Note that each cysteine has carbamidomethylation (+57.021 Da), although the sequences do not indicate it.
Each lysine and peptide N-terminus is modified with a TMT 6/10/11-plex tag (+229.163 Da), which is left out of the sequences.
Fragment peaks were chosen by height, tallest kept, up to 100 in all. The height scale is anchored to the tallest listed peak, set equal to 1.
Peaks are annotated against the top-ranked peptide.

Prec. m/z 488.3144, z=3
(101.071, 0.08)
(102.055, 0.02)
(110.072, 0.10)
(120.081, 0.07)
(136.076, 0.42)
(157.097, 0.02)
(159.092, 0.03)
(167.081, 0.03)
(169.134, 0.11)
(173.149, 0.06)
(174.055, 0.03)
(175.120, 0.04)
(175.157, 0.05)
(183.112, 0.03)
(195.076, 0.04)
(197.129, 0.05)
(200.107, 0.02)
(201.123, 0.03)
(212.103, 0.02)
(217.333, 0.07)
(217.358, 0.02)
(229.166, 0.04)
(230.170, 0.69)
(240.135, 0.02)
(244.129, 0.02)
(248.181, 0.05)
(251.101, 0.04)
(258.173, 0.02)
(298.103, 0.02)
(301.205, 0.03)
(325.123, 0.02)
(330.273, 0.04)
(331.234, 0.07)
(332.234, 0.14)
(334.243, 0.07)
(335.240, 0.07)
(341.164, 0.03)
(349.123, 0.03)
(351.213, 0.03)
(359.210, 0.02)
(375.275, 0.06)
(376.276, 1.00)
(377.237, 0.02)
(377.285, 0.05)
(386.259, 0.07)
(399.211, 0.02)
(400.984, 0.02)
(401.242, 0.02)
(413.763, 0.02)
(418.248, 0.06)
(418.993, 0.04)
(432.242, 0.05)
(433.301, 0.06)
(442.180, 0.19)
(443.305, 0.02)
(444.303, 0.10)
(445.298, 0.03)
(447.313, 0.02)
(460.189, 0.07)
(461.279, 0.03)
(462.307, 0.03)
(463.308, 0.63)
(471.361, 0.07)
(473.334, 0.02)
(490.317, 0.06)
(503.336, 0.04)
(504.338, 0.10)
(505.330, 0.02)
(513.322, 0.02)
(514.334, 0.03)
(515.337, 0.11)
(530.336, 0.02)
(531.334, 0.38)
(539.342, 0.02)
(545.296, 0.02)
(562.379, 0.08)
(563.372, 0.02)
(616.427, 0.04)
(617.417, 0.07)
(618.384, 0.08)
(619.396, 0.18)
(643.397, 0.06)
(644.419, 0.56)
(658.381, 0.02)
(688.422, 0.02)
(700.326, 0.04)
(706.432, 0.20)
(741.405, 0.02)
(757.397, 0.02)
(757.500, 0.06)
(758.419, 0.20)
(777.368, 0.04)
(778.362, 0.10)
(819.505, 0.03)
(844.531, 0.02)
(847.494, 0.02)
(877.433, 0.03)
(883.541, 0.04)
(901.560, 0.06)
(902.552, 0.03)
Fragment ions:
y1+ +K 376.28
y2+ +S 463.31
y3+ +V 562.38
y4+ +G 619.40
y5+ +S 706.43
y6+ +I 819.51
b2+ +ST 418.25
b3+ +L 531.33
b4+ +I 644.42
b5+ +I 757.50
b6+ +S 844.53
b7+ +G 901.56
y2-H2O+ 445.30
y5-H2O+ 688.42
y8-H2O++ 514.33
b3-H2O+ 513.32
b7-H2O+ 883.54
a3+ 503.34
a4+ 616.43
int(GV) 157.10
int(IS-H2O) 183.11
int(IS) 201.12
int(SGV) 244.13
whole tag 230.17
Sequence: STLIISGVSK
Certainty: 99%
Mods: only the fixed ones | Formula: C60[13C]8H121N13[15N]2O19 | Calculated monoisotopic mass: 1461.9172 Da | Error: +2.8 ppm | Bond coverage: 8 of 9 | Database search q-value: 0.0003 | Protein: C2CD2-like (C2cd2l, F7EUW3) | Protein's organism: Rattus norvegicus

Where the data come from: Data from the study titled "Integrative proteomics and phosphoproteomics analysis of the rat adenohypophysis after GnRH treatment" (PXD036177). The sample derives from Rattus norvegicus. The sample: material: adenohypophysis; multiplexed conditions: negative control and GnRH (gonadorelin) treated. Peptides were produced with trypsin as the protease. For these measurements the instrument was Q Exactive HF and fragmentation was done by HCD.